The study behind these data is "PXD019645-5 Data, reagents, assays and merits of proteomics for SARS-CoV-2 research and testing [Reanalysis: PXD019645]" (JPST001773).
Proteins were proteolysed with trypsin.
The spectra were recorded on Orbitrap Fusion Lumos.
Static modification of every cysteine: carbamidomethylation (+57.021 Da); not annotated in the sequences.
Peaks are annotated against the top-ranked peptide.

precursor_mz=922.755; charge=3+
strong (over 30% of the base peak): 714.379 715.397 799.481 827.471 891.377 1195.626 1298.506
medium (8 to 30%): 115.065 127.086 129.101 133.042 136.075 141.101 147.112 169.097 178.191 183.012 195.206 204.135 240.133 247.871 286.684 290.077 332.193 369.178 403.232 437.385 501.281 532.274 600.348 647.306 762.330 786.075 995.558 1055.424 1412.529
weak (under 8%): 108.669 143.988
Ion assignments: 147.112 [y1] | 332.193 [y3] | 403.232 [y4] | 532.274 [y5] | 647.306 [y6] | 762.330 [y7] | 891.377 [y8] | 1298.506 [y11] | 501.281 [b5] | 600.348 [b6] | 714.379 [b7] | 827.471 [b8] | 995.558 [b10] | 1195.626 [b12] | 129.101 [y1-18] | 799.481 [a8] | 141.101 [int. PA-28] | 169.097 [int. PA] | 240.133 [int. PAA] | 369.178 [int. PAAE] | 133.042 [immonium C(cam)] | 136.075 [immonium Y]
Leading candidate: RSTGVVNIPAAECLDEYEDDEAGQK (0.99)
Mods: only the fixed ones; Elemental formula: C114H180N32O46S; Calculated mass: 2765.2450 Da; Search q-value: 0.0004; Measured neutral mass: 2765.243 Da